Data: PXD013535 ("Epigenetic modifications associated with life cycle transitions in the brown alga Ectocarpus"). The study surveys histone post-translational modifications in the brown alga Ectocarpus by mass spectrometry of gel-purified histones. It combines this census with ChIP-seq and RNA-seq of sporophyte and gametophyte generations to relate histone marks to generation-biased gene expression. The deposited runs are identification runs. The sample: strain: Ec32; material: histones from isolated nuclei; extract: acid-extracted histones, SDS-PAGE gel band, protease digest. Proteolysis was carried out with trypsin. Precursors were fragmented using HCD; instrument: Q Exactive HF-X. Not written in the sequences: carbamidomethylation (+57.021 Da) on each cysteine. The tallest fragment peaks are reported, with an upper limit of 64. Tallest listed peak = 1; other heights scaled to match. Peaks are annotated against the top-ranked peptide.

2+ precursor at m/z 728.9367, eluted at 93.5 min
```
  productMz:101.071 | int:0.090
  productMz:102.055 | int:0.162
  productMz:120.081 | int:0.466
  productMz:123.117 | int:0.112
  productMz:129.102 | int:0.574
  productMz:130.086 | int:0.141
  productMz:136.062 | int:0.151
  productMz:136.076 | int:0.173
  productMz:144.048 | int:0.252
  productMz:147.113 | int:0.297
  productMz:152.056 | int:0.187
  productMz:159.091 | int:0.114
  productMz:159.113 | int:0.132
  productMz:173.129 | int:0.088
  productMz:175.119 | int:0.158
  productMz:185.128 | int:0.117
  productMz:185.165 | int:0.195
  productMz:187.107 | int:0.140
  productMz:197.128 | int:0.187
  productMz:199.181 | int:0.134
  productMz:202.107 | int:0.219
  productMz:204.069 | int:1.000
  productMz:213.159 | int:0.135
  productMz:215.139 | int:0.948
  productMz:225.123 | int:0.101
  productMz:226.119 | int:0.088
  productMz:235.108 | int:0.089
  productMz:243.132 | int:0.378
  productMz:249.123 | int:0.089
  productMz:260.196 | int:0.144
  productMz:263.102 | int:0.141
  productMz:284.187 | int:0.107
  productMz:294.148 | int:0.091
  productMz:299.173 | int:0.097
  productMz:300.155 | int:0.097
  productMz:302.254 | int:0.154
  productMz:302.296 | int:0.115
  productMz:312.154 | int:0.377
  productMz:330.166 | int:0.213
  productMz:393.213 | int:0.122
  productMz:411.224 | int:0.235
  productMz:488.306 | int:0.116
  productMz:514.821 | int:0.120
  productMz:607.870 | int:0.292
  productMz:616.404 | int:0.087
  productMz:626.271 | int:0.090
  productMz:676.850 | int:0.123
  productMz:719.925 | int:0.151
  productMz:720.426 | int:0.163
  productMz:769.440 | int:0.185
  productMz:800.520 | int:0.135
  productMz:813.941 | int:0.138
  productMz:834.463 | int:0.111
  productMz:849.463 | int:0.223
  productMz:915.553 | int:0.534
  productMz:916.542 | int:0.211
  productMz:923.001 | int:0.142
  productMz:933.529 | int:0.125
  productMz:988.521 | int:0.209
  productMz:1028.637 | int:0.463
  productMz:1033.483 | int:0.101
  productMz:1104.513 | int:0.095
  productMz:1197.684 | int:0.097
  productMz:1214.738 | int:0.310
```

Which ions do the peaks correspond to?
102.055 → a1+
129.102 → y1-H2O+
130.086 → y1-NH3+
147.113 → y1+
159.113 → internal SV-CO
185.128 → internal AL
185.165 → internal VL-CO
187.107 → internal SV
213.159 → internal VL
215.139 → a2+
225.123 → b2-H2O+
243.132 → b2+
260.196 → y2+
300.155 → internal LDA
312.154 → b3-H2O+
330.166 → b3+
411.224 → b4-H2O+
488.306 → y4+
514.821 → y9++
607.870 → y11++
616.404 → y5+
719.925 → parent-H2O++
720.426 → parent-NH3++
800.520 → y7+
915.553 → y8+
1028.637 → y9+
1197.684 → b11+
1214.738 → y11+

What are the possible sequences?
EISVLDALKEVLK (confidence 99%)

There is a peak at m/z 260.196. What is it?
Peak at m/z 260.196, assigned y2+: the last 2 residues (LK), charge 1+.

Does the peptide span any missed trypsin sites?
Cleavage did not occur after K9; the total is 1.